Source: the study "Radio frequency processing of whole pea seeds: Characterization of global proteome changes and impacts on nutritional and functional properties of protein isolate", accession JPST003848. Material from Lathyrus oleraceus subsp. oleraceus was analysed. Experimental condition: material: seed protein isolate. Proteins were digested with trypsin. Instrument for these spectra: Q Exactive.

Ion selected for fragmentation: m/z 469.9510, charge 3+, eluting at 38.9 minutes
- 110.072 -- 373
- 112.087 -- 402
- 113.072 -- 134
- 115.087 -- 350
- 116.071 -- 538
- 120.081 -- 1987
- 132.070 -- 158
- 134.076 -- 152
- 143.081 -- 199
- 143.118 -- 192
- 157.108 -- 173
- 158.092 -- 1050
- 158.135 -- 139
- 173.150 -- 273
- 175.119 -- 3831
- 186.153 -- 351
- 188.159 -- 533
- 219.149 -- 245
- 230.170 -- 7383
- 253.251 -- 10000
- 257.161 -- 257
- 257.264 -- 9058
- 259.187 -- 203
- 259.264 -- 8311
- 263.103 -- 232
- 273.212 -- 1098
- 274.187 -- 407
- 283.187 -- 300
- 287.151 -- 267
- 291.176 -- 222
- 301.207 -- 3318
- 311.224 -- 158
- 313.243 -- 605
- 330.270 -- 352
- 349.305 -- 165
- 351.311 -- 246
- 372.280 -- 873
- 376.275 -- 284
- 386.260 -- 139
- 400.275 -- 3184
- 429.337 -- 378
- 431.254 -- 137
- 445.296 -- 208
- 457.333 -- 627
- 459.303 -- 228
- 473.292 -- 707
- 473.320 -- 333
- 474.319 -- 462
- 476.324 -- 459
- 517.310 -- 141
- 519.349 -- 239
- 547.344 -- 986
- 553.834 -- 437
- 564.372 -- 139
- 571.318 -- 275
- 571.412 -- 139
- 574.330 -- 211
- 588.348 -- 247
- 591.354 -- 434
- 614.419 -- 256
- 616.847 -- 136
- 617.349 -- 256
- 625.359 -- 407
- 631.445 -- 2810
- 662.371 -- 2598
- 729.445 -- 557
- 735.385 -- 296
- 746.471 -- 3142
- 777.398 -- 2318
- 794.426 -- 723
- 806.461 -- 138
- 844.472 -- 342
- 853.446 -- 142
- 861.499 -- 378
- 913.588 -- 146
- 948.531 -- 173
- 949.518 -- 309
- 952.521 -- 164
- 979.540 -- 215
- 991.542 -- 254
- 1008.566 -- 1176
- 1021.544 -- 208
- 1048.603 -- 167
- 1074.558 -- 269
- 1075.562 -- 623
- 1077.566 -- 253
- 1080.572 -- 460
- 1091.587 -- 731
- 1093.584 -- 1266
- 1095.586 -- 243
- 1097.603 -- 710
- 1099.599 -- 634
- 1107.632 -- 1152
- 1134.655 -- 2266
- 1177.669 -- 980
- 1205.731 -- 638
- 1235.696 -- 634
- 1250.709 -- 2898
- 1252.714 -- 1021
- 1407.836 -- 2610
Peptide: [+229.1629]-GIFDDK[+229.1629]VR
Conf.: possible
Close rivals: [+229.1629]-GFIDDK[+229.1629]VR - unlikely
The peaks leave doubt about the order of one residue pair.
Precursor neutral mass: 1406.831 Da
Fragment assignments for the leading candidate:
112.087	imm(R-NH3)
120.081	imm(F)
157.108	y1-H2O
158.092	y1-NH3
175.119	y1
230.170	whole tag
257.161	y2-NH3
274.187	y2
372.280	a2
400.275	b2
431.254	y5++
519.349	a3
547.344	b3
614.419	y3-NH3
631.445	y3
662.371	b4
729.445	y4-NH3
735.385	int FDDK[+229.1629]
746.471	y4
777.398	b5
844.472	y5-NH3
861.499	y5
991.542	y6-NH3
1008.566	y6
1134.655	b6
1407.836	p